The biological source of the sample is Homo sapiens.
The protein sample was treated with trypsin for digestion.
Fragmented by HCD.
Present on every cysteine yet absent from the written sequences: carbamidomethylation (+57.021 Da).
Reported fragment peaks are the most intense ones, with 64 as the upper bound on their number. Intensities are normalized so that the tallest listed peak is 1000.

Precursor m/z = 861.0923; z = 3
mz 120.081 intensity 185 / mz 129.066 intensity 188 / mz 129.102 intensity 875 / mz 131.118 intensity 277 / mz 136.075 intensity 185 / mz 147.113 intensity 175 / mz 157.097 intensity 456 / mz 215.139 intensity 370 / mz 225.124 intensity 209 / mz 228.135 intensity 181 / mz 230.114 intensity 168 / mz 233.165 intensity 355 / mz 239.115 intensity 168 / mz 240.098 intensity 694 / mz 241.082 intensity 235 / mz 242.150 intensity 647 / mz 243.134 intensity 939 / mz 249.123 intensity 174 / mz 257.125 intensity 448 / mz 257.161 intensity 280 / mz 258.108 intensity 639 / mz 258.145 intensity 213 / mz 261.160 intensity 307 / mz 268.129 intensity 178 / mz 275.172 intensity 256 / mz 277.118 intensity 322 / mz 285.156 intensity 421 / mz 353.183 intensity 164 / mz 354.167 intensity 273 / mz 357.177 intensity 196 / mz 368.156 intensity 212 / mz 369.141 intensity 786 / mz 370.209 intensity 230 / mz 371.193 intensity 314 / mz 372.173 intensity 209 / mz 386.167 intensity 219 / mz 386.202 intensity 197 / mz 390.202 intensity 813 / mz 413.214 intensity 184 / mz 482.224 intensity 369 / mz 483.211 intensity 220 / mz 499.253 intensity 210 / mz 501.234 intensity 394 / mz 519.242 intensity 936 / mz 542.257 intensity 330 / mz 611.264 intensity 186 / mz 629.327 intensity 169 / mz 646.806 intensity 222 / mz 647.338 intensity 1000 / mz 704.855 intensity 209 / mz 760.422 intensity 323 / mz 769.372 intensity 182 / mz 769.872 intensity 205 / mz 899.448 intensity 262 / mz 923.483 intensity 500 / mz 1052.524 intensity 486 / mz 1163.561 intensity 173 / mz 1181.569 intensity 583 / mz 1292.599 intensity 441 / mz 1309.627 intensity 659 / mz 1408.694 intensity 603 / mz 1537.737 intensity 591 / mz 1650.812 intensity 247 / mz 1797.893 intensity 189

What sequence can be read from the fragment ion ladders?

At charge 3+, a precursor m/z of 861.0923 gives a neutral mass of 2580.255 Da.

The y ladder begins at 19.018 (water plus a proton) and is read from the C-terminus:
y1 147.113: +128.095 = K
y2 275.172: +128.059 = Q
y4 519.242: +244.070 = maybe D + E, or M(+15.99) + P; order not shown
y5 647.338: +128.096 = K
y6 760.422: +113.084 = L/I
y7 923.483: +163.061 = Y
y8 1052.524: +129.041 = E
y9 1181.569: +129.045 = E
y10 1309.627: +128.058 = Q
y11 1408.694: +99.067 = V
y12 1537.737: +129.043 = E
y13 1650.812: +113.075 = L/I
y14 1797.893: +147.081 = F
What is left from the last y ion to MH+: 783.37 = a gap (residues unknown)

b ions in order from the N-terminus, measured from a proton (1.007):
b(n) 157.097: +156.090 = maybe R, or G + V; order not shown
b(n) 285.156: +128.059 = Q
b(n) 413.214: +128.058 = Q
b(n) 542.257: +129.043 = E

The complement of y 1797.893 lies 242.12 from b 542.257: maybe E + L/I, or K + N, or N + Q; order not shown

From these steps alone: [156.090]QQE[242.12]FLEVQEEYLK[244.070]QK. Leu and Ile weigh the same, so both are written L.

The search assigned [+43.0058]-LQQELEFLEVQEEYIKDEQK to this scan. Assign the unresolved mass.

- [+43.0058]-L: calculated 156.090, observed 156.090
- LE: calculated 242.127, observed 242.12
- DE: calculated 244.070, observed 244.070
The peptide's calculated mass is 2580.260 Da.

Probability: 0.99
Peak identities: {"120.081": "imm F", "129.102": "a1", "136.075": "imm Y", "147.113": "y1", "157.097": "b1", "215.139": "internal EL-CO", "225.124": "internal EL-H2O", "228.135": "internal VQ", "230.114": "internal QE-CO", "233.165": "internal FL-CO", "240.098": "internal QE-H2O", "243.134": "internal EL", "249.123": "internal EF-CO", "257.125": "internal QQ", "257.161": "a2", "258.108": "internal QE", "258.145": "y2-NH3", "261.160": "internal FL", "268.129": "b2-NH3", "275.172": "y2", "277.118": "internal EF", "285.156": "b2", "353.183": "internal QEL-H2O", "357.177": "internal EVQ", "368.156": "internal QQE-H2O", "371.193": "internal QEL", "386.167": "internal QQE", "386.202": "y3-H2O", "390.202": "internal LEF", "413.214": "b3", "499.253": "internal QQEL", "501.234": "y4-H2O", "519.242": "y4", "542.257": "b4", "629.327": "y5-H2O", "646.806": "y10-NH3++", "647.338": "y5", "704.855": "y11++", "760.422": "y6", "769.372": "y12++", "769.872": "y12++ M+1", "899.448": "y14++", "923.483": "y7", "1052.524": "y8", "1163.561": "y9-H2O", "1181.569": "y9", "1292.599": "y10-NH3", "1309.627": "y10", "1408.694": "y11", "1537.737": "y12", "1650.812": "y13", "1797.893": "y14"}